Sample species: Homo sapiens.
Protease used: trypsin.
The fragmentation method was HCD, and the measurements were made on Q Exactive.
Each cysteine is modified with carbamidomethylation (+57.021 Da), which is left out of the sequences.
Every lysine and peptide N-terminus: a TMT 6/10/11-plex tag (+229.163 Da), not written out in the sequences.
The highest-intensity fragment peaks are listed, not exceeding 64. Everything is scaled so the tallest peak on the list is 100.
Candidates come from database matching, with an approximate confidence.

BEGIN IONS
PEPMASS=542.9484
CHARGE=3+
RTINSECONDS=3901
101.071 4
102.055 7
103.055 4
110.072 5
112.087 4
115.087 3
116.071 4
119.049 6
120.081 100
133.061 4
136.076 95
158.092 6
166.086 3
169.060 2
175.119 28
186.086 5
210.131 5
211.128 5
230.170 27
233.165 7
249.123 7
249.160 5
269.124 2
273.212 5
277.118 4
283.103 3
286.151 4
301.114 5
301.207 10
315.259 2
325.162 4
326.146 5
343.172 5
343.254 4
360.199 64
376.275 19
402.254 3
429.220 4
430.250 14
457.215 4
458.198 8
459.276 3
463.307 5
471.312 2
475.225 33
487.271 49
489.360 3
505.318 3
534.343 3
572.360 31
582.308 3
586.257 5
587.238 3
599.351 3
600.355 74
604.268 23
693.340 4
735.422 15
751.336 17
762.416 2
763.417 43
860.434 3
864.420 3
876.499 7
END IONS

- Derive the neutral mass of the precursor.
  Subtract 1.00728 from the m/z and multiply the result by 3: 1625.823 Da.

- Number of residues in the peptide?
  Its length is 12 residues.

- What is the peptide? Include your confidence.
  AEGLYLFEN[Deamidated]GQR, high

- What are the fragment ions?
  imm(Q) 101.071, imm(E) 102.055, imm(R-NH3) 112.087, imm(F) 120.081, imm(Y) 136.076, y1-NH3 158.092, y1 175.119, int. GQ 186.086, intact tag 230.170, int. FE-CO 249.123, a1 273.212, int. FE 277.118, y2-NH3 286.151, int. N[Deamidated]GQ 301.114, b1 301.207, y3-NH3 343.172, y3 360.199, a2 402.254, b2 430.250, y4-H2O 457.215, y4-NH3 458.198, a3 459.276, y4 475.225, b3 487.271, a4 572.360, y5-H2O 586.257, y5-NH3 587.238, b4 600.355, y5 604.268, a5 735.422, y6 751.336, b5 763.417, y7 864.420, b6 876.499

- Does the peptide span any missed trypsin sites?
  No, none.

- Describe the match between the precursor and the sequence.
  -1.1 ppm, based on a calculated m/z of 542.9490.

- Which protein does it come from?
  C-type lectin domain family 11 member A (CLEC11A, Q9Y240), residues 247 to 258.